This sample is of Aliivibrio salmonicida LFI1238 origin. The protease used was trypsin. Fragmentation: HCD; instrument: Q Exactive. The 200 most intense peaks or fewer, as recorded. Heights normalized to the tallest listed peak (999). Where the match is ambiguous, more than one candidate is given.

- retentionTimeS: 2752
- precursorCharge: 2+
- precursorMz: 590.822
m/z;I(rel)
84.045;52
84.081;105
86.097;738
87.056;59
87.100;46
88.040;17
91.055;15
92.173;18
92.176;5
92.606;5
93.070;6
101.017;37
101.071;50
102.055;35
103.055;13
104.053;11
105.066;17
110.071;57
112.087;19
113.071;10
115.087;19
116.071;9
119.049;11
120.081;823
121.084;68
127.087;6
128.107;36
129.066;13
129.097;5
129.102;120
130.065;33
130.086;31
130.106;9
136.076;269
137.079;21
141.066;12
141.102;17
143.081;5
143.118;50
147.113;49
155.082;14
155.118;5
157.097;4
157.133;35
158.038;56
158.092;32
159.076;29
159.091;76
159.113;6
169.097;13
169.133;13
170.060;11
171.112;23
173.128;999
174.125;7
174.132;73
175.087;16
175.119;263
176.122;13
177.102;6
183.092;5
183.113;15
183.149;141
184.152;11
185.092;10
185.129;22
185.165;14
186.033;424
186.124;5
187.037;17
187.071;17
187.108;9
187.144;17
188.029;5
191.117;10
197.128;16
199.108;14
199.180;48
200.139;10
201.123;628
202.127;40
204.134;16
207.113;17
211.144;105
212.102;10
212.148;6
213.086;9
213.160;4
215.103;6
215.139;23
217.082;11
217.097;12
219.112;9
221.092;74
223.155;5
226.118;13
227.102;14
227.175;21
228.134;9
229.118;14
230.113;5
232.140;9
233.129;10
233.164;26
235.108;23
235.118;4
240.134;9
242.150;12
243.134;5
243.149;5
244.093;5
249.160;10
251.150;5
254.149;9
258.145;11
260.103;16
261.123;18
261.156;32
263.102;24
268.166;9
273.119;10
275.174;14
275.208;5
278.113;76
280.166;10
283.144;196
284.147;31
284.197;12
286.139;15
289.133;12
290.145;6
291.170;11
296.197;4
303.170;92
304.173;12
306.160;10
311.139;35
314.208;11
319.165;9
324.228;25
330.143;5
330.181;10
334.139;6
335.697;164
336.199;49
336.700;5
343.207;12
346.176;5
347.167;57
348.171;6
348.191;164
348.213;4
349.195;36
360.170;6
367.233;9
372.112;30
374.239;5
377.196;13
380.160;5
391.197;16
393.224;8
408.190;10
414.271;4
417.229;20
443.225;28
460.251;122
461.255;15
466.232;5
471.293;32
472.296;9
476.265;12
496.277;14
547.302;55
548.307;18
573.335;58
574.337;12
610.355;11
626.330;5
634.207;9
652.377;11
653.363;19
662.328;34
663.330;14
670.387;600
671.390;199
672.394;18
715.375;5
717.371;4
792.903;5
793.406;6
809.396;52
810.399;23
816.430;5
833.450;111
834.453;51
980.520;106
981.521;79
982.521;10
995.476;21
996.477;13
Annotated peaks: 86.097 [Imm-L/I] | 87.100 [Imm-L/I isotope] | 88.040 [Imm-D] | 112.087 [Imm-R-NH3] | 120.081 [Imm-F] | 121.084 [Imm-F isotope] | 136.076 [Imm-Y] | 137.079 [Imm-Y isotope] | 143.118 [internal LG-CO] | 158.092 [y1-NH3] | 171.112 [internal LG] | 173.128 [a2] | 174.132 [a2 isotope] | 175.119 [y1] | 176.122 [y1 isotope] | 183.113 [b2-H2O] | 183.149 [internal PI-CO] | 184.152 [internal PI-CO isotope] | 199.180 [internal IL-CO] | 201.123 [b2] | 202.127 [b2 isotope] | 211.144 [internal PI] | 212.148 [internal PI isotope] | 227.175 [internal IL] | 233.129 [internal YP-CO] | 261.123 [internal YP] | 273.119 [y2-NH3] | 283.144 [internal FY-CO] | 284.147 [internal FY-CO isotope] | 284.197 [internal ILG] | 286.139 [internal LGD] | 290.145 [y2] | 311.139 [internal FY] | 324.228 [internal PIL] | 330.143 [y3-NH3] | 330.181 [b3-H2O] | 335.697 [y6++] | 336.199 [y6++ isotope] | 336.700 [y6++ 2nd isotope] | 347.167 [y3] | 348.171 [y3 isotope] | 348.191 [b3] | 349.195 [b3 isotope] | 408.190 [internal FYP] | 417.229 [y7++] | 443.225 [y4-NH3] | 460.251 [y4] | 461.255 [y4 isotope] | 496.277 [internal PILGD] | 547.302 [y9++] | 573.335 [y5] | 574.337 [y5 isotope] | 652.377 [y6-H2O] | 653.363 [y6-NH3] | 670.387 [y6] | 671.390 [y6 isotope] | 672.394 [y6 2nd isotope] | 816.430 [y7-NH3] | 833.450 [y7] | 834.453 [y7 isotope] | 980.520 [y8] | 981.521 [y8 isotope] | 982.521 [y8 2nd isotope]
Call: SIFYPILGDR
Chance of being right: 0.99
PTMs: none
Calculated monoisotopic mass: 1179.6288 Da
Share of listed intensity explained: 70%
Cleavages seen: 9 of 9
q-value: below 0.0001
Taxon: Aliivibrio salmonicida
Neutral mass: 1179.629 Da
Residues whose order the peaks leave open: none